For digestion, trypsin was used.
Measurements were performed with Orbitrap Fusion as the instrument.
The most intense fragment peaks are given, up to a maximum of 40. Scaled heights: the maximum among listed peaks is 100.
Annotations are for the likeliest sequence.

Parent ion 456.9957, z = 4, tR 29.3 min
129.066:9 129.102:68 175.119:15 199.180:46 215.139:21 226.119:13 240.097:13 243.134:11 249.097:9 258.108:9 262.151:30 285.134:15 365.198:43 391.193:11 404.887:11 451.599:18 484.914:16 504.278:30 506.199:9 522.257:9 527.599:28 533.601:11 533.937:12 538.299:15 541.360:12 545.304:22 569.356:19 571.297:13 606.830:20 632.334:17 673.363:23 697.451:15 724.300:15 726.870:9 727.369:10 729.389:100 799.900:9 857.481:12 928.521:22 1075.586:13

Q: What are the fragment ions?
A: y1 175.119, y2 262.151, y3 391.193, y4 504.278, y5 632.334, y6 729.389, y6++ 365.198, y7 857.481, y8 928.521, y9 1075.586, y9++ 538.299, y10++ 606.830, y10+++ 404.887, y13++ 799.900, y13+++ 533.601, y14+++ 571.297, y12-NH3++ 726.870, a2 199.180, internal LE-CO 215.139, internal PQ 226.119, internal EQ-H2O 240.097, internal LE 243.134, internal EQ 258.108, internal HF 285.134, y13+++ isotope 533.937, y12-NH3++ isotope 727.369

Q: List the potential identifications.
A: LLEQEHFAKPQIESR (99%)
Looks chimeric with: LRWLKQEQLR [z=3] - y4 545.304, b4 569.356, y5 673.363, b5 697.451